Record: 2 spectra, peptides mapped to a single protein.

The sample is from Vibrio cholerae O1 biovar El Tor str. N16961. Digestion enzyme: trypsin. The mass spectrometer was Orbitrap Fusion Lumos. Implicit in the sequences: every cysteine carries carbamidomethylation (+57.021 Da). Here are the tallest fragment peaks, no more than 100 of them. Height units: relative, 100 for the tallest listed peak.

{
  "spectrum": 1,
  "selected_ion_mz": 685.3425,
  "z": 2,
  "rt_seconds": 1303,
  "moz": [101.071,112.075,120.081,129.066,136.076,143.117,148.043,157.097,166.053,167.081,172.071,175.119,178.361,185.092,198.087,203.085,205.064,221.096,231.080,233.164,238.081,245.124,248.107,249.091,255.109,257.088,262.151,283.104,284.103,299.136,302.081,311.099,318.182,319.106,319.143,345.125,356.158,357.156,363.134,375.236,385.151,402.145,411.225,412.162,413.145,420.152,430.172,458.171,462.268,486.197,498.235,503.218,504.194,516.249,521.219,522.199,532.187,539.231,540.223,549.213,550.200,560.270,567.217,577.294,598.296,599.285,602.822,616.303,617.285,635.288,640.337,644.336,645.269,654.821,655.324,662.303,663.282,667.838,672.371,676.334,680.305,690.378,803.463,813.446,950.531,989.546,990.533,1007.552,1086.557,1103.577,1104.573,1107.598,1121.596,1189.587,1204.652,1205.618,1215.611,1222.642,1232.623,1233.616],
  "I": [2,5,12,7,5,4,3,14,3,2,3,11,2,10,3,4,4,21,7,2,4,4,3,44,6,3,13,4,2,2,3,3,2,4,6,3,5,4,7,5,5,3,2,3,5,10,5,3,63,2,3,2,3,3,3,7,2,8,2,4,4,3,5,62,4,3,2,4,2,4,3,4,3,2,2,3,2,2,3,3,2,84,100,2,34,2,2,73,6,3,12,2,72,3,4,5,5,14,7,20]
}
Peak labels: 120.081 imm(F), 172.071 internal-NG, 175.119 y1+, 185.092 b2-CH4SO+, 221.096 a2+, 231.080 b2-H2O+, 245.124 y2-NH3+, 249.091 b2+, 262.151 y2+, 299.136 b3-CH4SO+, 318.182 internal-GFL, 319.143 internal-NGF, 345.125 b3-H2O+, 356.158 b4-CH4SO+, 363.134 b3+, 375.236 y3+, 402.145 b4-H2O+, 420.152 b4+, 462.268 y4+, 539.231 a5+, 549.213 b5-H2O+, 550.200 b5-NH3+, 560.270 y5-NH3+, 567.217 b5+, 577.294 y5+, 602.822 y11-H2O++, 662.303 b6-H2O+, 663.282 b6-NH3+, 672.371 y6-H2O+, 676.334 p-H2O++, 680.305 b6+, 690.378 y6+, 803.463 y7+, 950.531 y8+, 989.546 y9-H2O+, 990.533 y9-NH3+, 1007.552 y9+, 1103.577 y10-H2O+, 1104.573 y10-NH3+, 1121.596 y10+, 1205.618 y11-NH3+, 1222.642 y11+
Call: M(+15.99)TNGFLIDSISR
Confidence: high

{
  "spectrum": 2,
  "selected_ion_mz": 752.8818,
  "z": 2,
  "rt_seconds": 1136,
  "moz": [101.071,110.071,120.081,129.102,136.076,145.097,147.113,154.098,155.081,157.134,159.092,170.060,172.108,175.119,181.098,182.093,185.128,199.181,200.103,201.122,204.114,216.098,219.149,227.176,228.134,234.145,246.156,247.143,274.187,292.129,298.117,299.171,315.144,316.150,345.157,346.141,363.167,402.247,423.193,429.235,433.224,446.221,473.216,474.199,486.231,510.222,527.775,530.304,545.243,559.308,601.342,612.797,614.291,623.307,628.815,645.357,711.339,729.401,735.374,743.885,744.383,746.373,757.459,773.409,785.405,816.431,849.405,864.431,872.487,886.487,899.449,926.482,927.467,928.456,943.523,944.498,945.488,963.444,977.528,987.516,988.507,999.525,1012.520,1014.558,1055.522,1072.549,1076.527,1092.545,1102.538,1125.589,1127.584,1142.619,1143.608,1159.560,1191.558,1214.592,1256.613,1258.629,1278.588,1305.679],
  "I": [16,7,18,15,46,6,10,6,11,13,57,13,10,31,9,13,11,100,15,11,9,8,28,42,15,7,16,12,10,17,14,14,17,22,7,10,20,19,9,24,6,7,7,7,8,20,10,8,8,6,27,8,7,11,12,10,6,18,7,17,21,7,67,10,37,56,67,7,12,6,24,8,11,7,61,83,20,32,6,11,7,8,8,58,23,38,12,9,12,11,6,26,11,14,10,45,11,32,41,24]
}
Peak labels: 129.102 y1-H2O+, 147.113 y1+, 199.181 a2+, 227.176 b2+, 316.150 internal-ISD, 423.193 y3+, 429.235 b4+, 473.216 y8-H2O++, 510.222 y4+, 559.308 y5-CH4SO+, 623.307 y5+, 785.405 y7-CH4SO+, 849.405 y7+, 899.449 y8-CH4SO+, 963.444 y8+, 977.528 b9-H2O+, 1076.527 y9+, 1191.558 y10+, 1214.592 y11-CH4SO+, 1278.588 y11+
Call: IISDINPELSM(+15.99)EK
Confidence: high
Further peaks fit a co-eluting peptide: IKHEIGSAYPGDDVQEIEVR, charge 3, m/z 752.38; its peaks: 175.119 y1+, 274.187 y2+, 645.357 y5+, 872.487 y7+, 987.516 y8+, 999.525 b9+, 1102.538 y9+, 1159.560 y10+, 1256.613 y11+

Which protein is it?
Chemotaxis protein CheV (VC_1602, Q9KRN4).

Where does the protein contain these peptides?
MTNGFLIDSISR (108-119), IISDINPELSMEK (162-174).

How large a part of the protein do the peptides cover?
A total of 25 of 328 residues (8%).